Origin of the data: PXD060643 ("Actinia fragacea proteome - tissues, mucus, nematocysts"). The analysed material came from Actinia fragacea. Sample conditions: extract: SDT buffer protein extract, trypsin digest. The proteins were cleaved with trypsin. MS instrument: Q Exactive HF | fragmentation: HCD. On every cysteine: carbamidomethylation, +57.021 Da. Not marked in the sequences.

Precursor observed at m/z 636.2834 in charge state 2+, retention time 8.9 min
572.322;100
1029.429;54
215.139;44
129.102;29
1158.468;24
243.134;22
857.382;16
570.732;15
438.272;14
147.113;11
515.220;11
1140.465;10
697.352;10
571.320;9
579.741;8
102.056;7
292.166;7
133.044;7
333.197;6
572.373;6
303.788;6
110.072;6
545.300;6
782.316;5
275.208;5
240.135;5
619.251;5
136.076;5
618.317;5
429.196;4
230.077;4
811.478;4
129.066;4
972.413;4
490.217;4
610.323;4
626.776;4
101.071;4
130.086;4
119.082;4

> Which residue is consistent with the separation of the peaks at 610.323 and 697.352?
The two peaks differ by 87.029; this matches serine (S), residue mass 87.032.

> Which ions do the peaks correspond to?
147.113 y1, 275.208 y2, 438.272 y3, 610.323 y5, 697.352 y6, 857.382 y7, 429.196 y7++, 972.413 y8, 1029.429 y9, 515.220 y9++, 1158.468 y10, 579.741 y10++, 243.134 b2, 129.102 y1-H2O, 130.086 y1-NH3, 1140.465 y10-H2O, 570.732 y10-H2O++, 215.139 a2, 292.166 int YK, 102.056 imm E, 133.044 imm C(cam), 136.076 imm Y

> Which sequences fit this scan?
1) IEGDCSGDYKK, 0.99

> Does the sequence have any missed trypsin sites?
The enzyme failed to cut after K10, giving a count of 1.